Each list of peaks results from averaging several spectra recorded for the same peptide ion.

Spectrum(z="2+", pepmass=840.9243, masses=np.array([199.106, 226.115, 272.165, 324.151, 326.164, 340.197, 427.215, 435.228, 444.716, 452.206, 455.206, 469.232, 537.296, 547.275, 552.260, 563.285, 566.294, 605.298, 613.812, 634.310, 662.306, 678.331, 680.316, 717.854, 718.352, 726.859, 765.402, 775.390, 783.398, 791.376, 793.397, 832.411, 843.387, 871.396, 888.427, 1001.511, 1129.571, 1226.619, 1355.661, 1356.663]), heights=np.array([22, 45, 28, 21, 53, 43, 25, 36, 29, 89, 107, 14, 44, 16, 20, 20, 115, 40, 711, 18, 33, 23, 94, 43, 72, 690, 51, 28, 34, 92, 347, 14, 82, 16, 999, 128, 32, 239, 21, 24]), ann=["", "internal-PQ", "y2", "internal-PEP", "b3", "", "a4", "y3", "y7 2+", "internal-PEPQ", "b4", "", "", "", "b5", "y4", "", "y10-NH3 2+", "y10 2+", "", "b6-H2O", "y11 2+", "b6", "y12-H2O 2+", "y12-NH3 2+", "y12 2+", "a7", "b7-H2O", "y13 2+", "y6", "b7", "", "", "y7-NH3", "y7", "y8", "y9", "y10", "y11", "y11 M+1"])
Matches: {"DLPEPQLPPMQYPR": 0.99}
PTMs: none
Chemical formula: C76H117N19O22S
Share of listed intensity explained: 92%
Order taken from the database: P9-M10, P13-R14

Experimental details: Sample organism: Zea mays. MS/MS fragmentation: CID.